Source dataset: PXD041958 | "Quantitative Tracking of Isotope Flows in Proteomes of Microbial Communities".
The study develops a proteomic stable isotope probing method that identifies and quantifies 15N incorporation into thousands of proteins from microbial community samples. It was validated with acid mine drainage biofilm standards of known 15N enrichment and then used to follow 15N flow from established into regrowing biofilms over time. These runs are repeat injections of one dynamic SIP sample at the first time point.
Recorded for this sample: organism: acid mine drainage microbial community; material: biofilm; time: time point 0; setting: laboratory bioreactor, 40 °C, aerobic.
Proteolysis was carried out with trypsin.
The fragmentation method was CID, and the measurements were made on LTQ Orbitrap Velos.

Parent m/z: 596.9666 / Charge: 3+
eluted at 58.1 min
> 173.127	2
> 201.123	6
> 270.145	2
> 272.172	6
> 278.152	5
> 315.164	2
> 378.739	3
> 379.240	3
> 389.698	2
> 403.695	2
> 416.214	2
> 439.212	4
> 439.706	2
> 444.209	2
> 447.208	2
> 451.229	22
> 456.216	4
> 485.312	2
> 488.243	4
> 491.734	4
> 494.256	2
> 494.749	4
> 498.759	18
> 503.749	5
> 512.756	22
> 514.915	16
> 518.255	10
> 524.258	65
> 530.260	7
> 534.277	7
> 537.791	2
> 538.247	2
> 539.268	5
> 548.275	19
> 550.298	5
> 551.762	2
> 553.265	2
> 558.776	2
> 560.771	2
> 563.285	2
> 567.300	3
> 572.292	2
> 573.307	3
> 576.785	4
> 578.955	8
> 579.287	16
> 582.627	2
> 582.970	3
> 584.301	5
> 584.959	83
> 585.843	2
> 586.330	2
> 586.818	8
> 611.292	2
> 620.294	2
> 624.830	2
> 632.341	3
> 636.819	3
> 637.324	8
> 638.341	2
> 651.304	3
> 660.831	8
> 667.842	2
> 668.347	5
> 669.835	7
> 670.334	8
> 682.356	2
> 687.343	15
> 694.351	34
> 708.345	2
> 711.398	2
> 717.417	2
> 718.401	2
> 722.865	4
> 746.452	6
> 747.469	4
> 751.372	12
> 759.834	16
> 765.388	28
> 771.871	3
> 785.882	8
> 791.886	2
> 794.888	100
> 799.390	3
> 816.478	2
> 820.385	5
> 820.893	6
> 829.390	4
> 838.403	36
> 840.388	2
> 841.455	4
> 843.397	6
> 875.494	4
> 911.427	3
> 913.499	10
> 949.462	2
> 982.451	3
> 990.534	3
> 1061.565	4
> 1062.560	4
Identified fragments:
| m/z | ion |
|---|---|
| 451.229 | y3 +FQ(deam)R |
| 550.298 | y4 +V |
| 637.324 | y5 +S |
| 694.351 | y6 +G |
| 765.388 | y7 +A |
| 572.292 | y10++ +HQI |
| 636.819 | y11++ +Q(deam) |
| 687.343 | y12++ +T |
| 722.865 | y13++ +A |
| 751.372 | y14++ +G |
| 794.888 | y15++ +S |
| 530.260 | y15+++ |
| 838.403 | y16++ +S |
| 201.123 | b2 +IS |
| 416.214 | b5 +SGA |
| 911.427 | b9 |
| 456.216 | b9++ |
| 512.756 | b10++ +I |
| 548.275 | b11++ +A |
| 576.785 | b12++ +G |
| 669.835 | b14++ +SV |
| 785.882 | y15-H2O++ |
| 270.145 | b3-H2O |
| 447.208 | b9-H2O++ |
| 503.749 | b10-H2O++ |
| 539.268 | b11-H2O++ |
| 611.292 | b13-H2O++ |
| 660.831 | b14-H2O++ |
| 173.127 | a2 |
| 315.164 | AGSV internal |
| 670.334 | b14++ M+1 |
Best hit: ISSGATQ(deam)HQIAGSVFQ(deam)R
Certainty: 85%
Alternative assignments: ISSGATQHQ(deam)IAGSVFQ(deam)R 10%
Formula: C76H121N23O27 | Theoretical neutral mass: 1787.8802 Da | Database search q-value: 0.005 | Precursor neutral mass: 1787.878 Da | Order not shown by the fragments: H8-Q9, F15-R17